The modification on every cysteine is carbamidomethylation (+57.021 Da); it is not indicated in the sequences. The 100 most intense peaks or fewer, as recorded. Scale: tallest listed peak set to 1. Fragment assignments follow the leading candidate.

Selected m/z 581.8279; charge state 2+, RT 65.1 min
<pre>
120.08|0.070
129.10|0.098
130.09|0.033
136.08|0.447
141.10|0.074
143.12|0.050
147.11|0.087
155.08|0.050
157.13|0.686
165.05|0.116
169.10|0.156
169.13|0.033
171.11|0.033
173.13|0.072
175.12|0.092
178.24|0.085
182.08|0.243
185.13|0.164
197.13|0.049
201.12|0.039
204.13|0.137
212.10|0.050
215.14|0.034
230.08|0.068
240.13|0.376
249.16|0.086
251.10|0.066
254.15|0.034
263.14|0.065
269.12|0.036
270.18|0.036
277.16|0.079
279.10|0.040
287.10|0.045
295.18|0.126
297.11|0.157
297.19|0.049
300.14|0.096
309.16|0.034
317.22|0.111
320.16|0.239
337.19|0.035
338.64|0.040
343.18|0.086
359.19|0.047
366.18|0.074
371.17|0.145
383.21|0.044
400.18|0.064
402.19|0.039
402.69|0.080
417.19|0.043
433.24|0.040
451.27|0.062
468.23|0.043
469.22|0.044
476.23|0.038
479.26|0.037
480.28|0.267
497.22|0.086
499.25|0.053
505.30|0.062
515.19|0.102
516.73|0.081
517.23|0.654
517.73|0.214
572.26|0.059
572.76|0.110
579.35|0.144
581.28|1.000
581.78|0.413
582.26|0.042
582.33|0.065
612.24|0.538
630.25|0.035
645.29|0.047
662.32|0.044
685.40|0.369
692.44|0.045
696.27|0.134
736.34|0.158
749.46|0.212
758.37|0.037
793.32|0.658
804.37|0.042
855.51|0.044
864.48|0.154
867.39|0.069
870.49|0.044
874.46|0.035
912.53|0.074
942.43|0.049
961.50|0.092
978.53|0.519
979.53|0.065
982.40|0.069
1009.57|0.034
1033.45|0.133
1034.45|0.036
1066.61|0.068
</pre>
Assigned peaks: 129.10 -> y1-H2O; 130.09 -> y1-NH3; 136.08 -> Imm-Y; 147.11 -> y1; 157.13 -> a2; 185.13 -> b2; 204.13 -> y2; 270.18 -> int. GLV; 287.10 -> int. NDG; 317.22 -> y3; 433.24 -> int. GLVY; 480.28 -> y4; 579.35 -> y5; 692.44 -> y6; 749.46 -> y7; 864.48 -> y8; 961.50 -> y9-NH3; 978.53 -> y9; 979.53 -> y9 M+1
Peptide call: AINDGLVYLGK
Confidence in the match: 0.99
Chemical formula: C53H87N13O16 | Matched intensity: 27% | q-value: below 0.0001 | Organism: Moorella thermoacetica | Measured neutral mass: 1161.641 Da | Stretches of unproven order: A1-I2
Another precursor seems to contribute: APAMPPGGGMDY (2+), giving 169.10 -> b2; 182.08 -> y1; 240.13 -> b3; 297.11 -> y2; 371.17 -> b4; 468.23 -> b5; 696.27 -> y7; 736.34 -> b9; 793.32 -> y8; 867.39 -> b10

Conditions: Species: Moorella thermoacetica ATCC 39073. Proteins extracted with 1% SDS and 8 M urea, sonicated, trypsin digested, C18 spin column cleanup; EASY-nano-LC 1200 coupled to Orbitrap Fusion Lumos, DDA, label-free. Experimental condition: strain: ATCC 39073. Proteins were proteolysed with trypsin. Which instrument and fragmentation? Orbitrap Fusion Lumos and HCD.